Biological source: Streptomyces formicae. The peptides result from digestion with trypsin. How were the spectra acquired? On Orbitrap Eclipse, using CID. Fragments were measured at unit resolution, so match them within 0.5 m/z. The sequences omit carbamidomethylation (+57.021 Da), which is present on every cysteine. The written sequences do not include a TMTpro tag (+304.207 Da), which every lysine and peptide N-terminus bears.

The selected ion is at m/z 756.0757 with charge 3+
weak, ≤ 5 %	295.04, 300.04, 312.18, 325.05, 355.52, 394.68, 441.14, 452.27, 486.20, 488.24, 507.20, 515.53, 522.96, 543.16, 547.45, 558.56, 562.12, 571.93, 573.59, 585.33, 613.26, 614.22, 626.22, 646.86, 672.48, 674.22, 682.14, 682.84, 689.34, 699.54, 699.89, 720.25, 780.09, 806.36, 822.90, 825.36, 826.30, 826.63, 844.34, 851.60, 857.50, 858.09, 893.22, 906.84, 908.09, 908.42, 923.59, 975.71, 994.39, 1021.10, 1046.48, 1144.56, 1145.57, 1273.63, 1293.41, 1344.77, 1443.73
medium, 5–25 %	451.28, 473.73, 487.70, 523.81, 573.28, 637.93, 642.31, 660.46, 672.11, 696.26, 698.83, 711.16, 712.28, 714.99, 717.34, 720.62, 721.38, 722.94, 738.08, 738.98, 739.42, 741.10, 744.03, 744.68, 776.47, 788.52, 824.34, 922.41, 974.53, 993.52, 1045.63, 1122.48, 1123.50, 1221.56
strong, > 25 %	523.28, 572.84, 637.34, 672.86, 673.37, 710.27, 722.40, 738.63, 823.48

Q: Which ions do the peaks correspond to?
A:
312.18 y2
441.14 y3
613.26 y5
710.27 y6
823.48 y7
922.41 y8
993.52 y9
1122.48 y10
1221.56 y11
646.86 y12++
660.46 b3
717.34 b4
788.52 b5
974.53 b6
1045.63 b7
523.28 b7++
1144.56 b8
572.84 b8++
1273.63 b9
637.34 b9++
1344.77 b10
672.86 b10++
1443.73 b11
722.40 b11++
806.36 y7-NH3
642.31 b3-H2O
487.70 b6++ or y13-H2O+++
711.16 y6 iso1
824.34 y7 iso1
923.59 y8 iso1
975.71 b6 iso1
994.39 y9 iso1
1123.50 y10 iso1
1145.57 b8 iso1

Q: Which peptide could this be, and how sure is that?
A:
- ELLGAWAVEAVLPGDEHR (99%)

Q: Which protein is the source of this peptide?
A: Mycothiol-dependent maleylpyruvate isomerase metal-binding domain-containing protein (KY5_1783c, A0A291Q4Y1), residues 10 to 27.

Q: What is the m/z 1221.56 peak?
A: For m/z 1221.56, the assignment is y11: the last 11 residues (VEAVLPGDEHR), charge 1+.

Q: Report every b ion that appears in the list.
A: b3, b4, b5, b6, b7, b8, b9, b10 and b11.